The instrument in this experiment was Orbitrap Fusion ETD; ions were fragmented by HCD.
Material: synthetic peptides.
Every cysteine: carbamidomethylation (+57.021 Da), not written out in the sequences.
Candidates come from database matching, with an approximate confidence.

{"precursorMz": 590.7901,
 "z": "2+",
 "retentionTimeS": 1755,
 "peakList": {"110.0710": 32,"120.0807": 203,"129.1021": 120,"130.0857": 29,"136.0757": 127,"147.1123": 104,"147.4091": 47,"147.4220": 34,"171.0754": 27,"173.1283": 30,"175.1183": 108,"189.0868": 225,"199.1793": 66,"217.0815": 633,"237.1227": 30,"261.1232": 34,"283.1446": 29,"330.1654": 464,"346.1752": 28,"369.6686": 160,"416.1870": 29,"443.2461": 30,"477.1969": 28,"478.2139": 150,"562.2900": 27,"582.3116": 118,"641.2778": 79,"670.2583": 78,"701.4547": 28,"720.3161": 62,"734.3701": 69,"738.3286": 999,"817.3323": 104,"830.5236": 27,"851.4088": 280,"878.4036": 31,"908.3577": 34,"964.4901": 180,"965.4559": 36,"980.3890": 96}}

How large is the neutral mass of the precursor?
Neutral mass = 2 × (m/z − 1.00728) = 1179.566 Da.

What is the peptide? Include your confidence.
SEILPYSEDK - 99%

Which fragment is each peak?
y1-H2O = 129.1021, y1-NH3 = 130.0857, immonium Y = 136.0757, y1 = 147.1123, a2 = 189.0868, b2 = 217.0815, PY internal = 261.1232, b3 = 330.1654, y6++ = 369.6686, b4 = 443.2461, PYSE internal = 477.1969, y4 = 478.2139, y5 = 641.2778, y6-H2O = 720.3161, y6 = 738.3286, y7 = 851.4088, y8 = 964.4901

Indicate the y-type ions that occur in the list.
y1, y4, y5, y6, y7 and y8.

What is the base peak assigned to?
The peak at m/z 738.3286 is assigned to y6, which represents the last 6 residues (PYSEDK), charge 1+.